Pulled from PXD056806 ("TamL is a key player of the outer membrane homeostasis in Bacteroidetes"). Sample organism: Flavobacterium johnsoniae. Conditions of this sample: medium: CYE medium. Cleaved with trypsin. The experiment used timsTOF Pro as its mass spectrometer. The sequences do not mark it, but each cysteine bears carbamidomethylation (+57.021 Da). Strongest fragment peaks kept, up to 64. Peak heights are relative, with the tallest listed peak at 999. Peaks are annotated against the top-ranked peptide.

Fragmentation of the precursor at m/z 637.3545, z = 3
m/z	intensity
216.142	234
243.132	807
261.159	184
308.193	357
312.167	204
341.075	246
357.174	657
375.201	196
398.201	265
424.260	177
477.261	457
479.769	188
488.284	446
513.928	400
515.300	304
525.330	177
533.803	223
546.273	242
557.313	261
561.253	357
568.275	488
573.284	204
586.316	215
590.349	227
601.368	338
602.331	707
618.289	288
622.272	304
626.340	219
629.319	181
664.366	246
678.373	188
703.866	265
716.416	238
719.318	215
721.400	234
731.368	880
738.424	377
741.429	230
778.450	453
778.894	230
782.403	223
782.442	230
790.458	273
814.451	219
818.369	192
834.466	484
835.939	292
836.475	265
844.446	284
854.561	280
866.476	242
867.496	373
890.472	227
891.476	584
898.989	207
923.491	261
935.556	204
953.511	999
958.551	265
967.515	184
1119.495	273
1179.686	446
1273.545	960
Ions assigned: y6 = 738.42; y7 = 866.48; y8 = 953.51; y8(2+) = 477.26; y9(2+) = 533.80; y10 = 1179.69; y10(2+) = 590.35; y14(2+) = 834.47; y15(2+) = 898.99; b2 = 243.13; b3 = 357.17; b6 = 731.37; b7 = 844.45; y6-17 = 721.40; y15-17(2+) = 890.47; int INF = 375.20; int INFL = 488.28
Best candidate: IENINFLLSQINLNHK (confidence 99%)
Monoisotopic mass: 1909.0421 Da
Precursor error: -0.2 ppm
Bonds covered: 8 of 15
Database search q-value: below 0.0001
Taxon: Flavobacterium johnsoniae
Order not fixed by the main ion series: I4-F6, I11-K16